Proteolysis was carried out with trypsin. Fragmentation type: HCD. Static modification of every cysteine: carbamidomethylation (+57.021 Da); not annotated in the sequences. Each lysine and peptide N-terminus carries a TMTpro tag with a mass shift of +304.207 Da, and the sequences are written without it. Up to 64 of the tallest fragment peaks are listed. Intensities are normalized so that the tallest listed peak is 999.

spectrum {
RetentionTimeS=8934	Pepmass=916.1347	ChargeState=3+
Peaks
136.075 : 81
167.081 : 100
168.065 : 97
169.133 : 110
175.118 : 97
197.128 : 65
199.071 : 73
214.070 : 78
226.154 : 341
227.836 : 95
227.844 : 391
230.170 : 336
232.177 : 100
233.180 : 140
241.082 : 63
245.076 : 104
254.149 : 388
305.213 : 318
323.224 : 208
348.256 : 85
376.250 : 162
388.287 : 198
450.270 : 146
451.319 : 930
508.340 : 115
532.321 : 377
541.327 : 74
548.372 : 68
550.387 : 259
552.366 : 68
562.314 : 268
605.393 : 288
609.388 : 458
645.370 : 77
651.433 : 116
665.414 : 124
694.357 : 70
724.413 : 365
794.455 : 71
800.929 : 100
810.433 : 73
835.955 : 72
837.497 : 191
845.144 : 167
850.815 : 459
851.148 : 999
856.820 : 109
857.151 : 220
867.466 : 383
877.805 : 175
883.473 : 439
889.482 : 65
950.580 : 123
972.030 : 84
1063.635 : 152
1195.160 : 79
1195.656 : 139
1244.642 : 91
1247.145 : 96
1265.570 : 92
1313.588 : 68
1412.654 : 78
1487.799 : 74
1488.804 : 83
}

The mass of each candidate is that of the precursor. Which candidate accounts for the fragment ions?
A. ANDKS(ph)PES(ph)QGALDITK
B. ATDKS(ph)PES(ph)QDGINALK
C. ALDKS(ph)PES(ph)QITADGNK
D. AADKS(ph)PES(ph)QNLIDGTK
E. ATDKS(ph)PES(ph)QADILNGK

D fits best. How many b and y ions does each candidate match? 3 for A, 2 for B, 2 for C, 9 for D and 3 for E.

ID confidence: 0.99
Explained peaks:
m/z 451.319: y1
m/z 609.388: y3
m/z 883.473: p-98(3+)
m/z 532.321: b5-98(2+)
m/z 724.413: y4
m/z 305.213: tag ion
m/z 562.314: b3
m/z 837.497: y5
m/z 376.250: b1
m/z 1063.635: b5-98
m/z 950.580: y6
m/z 348.256: a1
m/z 1488.804: y11-98 13C
m/z 645.370: b7-98(2+)
m/z 1487.799: y11-98
m/z 694.357: b7(2+)
m/z 552.366: y2